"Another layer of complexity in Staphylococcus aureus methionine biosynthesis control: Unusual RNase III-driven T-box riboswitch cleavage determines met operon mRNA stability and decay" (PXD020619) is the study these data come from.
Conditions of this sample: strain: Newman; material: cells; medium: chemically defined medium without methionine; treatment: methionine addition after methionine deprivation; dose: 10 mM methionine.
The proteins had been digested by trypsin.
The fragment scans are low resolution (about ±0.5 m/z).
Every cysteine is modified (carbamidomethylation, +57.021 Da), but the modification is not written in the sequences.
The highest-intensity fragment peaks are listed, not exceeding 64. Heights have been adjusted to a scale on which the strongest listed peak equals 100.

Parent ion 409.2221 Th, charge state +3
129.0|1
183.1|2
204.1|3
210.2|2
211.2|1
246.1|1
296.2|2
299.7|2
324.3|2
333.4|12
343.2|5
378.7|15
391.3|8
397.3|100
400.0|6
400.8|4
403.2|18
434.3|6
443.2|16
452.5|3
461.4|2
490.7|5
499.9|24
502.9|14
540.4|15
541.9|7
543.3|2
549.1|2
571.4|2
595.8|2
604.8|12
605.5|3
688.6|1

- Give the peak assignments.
  y2 = 204.1 | y6^2+ = 343.2 | y7^2+ = 378.7 | y9^2+ = 499.9 | y8-H2O^2+ = 434.3 | b2-H2O = 210.2 | b9-H2O^2+ = 502.9 | y3 or y9^3+ = 333.4 | y8^2+ or y4-H2O = 443.2 | b10^2+ or y10-H2O^2+ = 540.4 | parent-H2O^3+ = 403.2

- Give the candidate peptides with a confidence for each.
  1. QVIEASHKEGK [99%]

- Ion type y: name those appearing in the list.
  y2, y6, y7 and y9.

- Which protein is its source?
  Phosphoenolpyruvate-protein phosphotransferase (ptsI, P51183), residues 489 to 499 (not unique: other genes encoding it, 3).

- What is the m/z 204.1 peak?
  At m/z 204.1: y2, corresponding to the last 2 residues (GK), charge 1+.